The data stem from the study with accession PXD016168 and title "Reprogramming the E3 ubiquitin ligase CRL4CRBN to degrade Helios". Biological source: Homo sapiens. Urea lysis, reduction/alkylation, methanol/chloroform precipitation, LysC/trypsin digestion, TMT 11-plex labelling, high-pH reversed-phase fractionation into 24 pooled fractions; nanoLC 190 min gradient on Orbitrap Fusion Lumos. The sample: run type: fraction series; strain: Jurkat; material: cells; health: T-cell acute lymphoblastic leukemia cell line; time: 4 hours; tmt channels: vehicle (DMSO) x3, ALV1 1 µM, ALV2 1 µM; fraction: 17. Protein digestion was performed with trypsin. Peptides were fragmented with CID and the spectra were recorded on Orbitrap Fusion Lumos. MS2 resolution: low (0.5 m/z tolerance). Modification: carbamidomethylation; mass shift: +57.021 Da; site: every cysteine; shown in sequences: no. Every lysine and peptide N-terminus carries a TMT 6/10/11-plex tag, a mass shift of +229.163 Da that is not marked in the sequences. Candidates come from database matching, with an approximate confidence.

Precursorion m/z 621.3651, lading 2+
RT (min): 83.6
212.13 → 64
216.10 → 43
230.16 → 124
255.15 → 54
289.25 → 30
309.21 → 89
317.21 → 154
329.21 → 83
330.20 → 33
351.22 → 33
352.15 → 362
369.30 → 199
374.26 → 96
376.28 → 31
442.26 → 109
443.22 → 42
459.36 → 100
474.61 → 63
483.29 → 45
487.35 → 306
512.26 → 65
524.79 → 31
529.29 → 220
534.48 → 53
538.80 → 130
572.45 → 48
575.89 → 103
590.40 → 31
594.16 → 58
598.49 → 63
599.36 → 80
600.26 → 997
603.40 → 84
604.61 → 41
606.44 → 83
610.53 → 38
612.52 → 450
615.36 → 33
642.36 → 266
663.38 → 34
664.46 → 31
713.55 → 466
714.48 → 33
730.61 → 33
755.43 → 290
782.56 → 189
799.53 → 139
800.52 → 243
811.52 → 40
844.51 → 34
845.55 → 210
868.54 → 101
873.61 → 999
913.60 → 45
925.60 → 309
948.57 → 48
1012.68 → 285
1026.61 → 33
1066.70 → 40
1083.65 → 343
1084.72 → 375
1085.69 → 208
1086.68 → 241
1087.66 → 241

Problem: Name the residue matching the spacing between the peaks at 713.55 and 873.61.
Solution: The residue mass of cysteine (C) with carbamidomethylation is 160.03, which matches the gap of 160.06.

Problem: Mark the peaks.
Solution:
mz,ion
873.61,b6+
713.55,b5+
612.52,parent-H2O++
925.60,y8+
487.35,b3+
755.43,y6+
642.36,y5+
529.29,y4+
845.55,a6+
369.30,y3+
317.21,b1+
868.54,y7+
459.36,a3+
374.26,b2+
512.26,y4-NH3+
255.15,y2-NH3+
572.45,a4+
351.22,y3-H2O+
714.48,b5+ isotope
289.25,a1+

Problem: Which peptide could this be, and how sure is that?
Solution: SGLLLCPPR
Confidence in the match: 0.99

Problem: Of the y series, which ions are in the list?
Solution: y3, y4, y5, y6, y7 and y8.